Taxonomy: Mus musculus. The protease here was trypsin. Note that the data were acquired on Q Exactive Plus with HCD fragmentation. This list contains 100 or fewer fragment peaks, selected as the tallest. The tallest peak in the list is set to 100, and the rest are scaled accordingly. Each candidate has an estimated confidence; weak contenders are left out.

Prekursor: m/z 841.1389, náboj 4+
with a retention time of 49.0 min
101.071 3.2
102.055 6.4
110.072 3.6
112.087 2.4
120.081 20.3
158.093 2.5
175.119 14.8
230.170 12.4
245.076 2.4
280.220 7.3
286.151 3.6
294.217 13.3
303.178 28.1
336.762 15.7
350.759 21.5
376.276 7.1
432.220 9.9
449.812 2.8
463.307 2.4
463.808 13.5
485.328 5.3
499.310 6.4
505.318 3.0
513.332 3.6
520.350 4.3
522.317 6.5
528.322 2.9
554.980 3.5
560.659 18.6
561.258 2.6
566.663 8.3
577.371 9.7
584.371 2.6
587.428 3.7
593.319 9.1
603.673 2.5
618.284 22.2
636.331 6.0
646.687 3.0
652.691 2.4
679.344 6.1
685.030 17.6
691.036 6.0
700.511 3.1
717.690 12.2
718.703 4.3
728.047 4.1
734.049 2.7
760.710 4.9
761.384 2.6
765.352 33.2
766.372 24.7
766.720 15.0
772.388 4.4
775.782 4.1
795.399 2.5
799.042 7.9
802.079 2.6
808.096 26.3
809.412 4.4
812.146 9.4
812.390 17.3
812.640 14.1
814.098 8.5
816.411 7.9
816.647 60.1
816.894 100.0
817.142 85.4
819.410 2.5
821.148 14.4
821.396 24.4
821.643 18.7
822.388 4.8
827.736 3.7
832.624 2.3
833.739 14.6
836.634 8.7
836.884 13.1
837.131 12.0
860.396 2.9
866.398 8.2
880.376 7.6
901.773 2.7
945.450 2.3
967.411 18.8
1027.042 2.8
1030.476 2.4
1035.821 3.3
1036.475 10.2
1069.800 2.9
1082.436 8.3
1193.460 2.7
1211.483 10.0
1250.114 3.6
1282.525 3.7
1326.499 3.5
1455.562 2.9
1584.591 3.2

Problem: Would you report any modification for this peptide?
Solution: Yes, a TMT 6/10/11-plex tag on the N-terminus, a TMT 6/10/11-plex tag on K1 and phosphorylation on S9.

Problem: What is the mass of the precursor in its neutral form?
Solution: By the relation M = (m/z − 1.00728) × 4, M is 3360.526 Da.

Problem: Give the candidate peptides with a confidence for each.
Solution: (tmt)-K(tmt)LPELNWRS(ph)DEEDEDSDFGEEQR
Confidence: 99%

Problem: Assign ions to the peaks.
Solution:
p-H3PO4++++ M+1	816.894
p-H3PO4++++ M+2	817.142
p-H3PO4++++	816.647
y6+	765.352
y2+	303.178
y5+	618.284
b2++	350.759
imm. F	120.081
y8+	967.411
y1+	175.119
y19+++	812.640
b4++	463.808
b1++	294.217
p-NH3++++	836.884
tag ion	230.170
b13+++	717.690
p-NH3++++ M+1	837.131
y10+	1211.483
y3+	432.220
b6++	577.371
b10+++	593.319
p-H2O++++	836.634
y9+	1082.436
b17+++	866.398
b15+++	799.042
y7+	880.376
b8+++	499.310
imm. E	102.055
b12+++	679.344
b11+++	636.331
b14+++	760.710
b5++	520.350
b1+	587.428
y21-H3PO4++	1282.525
y2-NH3+	286.151
b17-H3PO4++	1250.114
y11+	1326.499
b9+++	554.980
imm. Q	101.071
y13+	1584.591
b2+	700.511
y12+	1455.562
b13-H3PO4++	1027.042
y10-H2O+	1193.460
y4+	561.258
y1-NH3+	158.093
internal-DE	245.076
imm. R-NH3	112.087

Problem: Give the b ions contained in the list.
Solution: b1, b2, b4, b5, b6, b8, b9, b10, b11, b12, b13, b14, b15 and b17.

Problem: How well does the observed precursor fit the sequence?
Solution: Calculated m/z 841.1370 implies an error of +2.3 ppm.

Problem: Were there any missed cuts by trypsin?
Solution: 2, namely after K1 and R8.

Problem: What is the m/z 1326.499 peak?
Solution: At m/z 1326.499: y11+, corresponding to the last 11 residues (DEDSDFGEEQR), charge 1+.